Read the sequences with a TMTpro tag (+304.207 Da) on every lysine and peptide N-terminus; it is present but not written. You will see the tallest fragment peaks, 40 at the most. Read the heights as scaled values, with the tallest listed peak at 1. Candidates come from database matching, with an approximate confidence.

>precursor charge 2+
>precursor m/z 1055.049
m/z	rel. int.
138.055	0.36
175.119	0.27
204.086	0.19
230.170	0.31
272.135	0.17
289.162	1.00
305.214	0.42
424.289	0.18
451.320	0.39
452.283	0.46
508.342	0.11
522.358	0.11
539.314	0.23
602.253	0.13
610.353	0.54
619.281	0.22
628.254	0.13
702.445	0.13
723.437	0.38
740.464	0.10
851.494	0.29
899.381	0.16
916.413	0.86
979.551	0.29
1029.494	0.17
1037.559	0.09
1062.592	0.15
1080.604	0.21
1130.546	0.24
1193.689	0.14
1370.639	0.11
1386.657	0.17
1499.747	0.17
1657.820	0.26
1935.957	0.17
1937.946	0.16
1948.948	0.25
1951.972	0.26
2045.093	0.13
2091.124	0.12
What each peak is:
  175.12 y1 +R
  289.16 y2 +N
  619.28 y5 +NTD
  916.41 y8 +PAE
  1029.49 y9 +L
  1130.55 y10 +T
  1386.66 y12 +QQ
  1499.75 y13 +L
  1657.82 y15 +SA
  452.28 b1 +F
  539.31 b2 +S
  610.35 b3 +A
  723.44 b4 +L
  851.49 b5 +Q
  979.55 b6 +Q
  1080.60 b7 +T
  1193.69 b8 +L
  272.14 y2-17
  602.25 y5-17
  899.38 y8-17
  1062.59 b7-18
  424.29 a1
  628.25 internal PAENTD
  305.21 cleaved tag
Top hit: FSALQQTLPAENTDNR (confidence 0.99)
PTMs: only the fixed ones
Species: Mus musculus
Precursor neutral mass: 2108.083 Da
Stretches of unproven order: P9-E11, N12-D14

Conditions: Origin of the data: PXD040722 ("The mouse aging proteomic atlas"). The origin of the sample is Mus musculus. Experimental condition: strain: C57BL/6J; genotype: wild type; mixed in run: ages 6, 15, 24 and 30 months. The proteins had been digested by trypsin. The mass spectrometer used for acquisition was Orbitrap Fusion Lumos.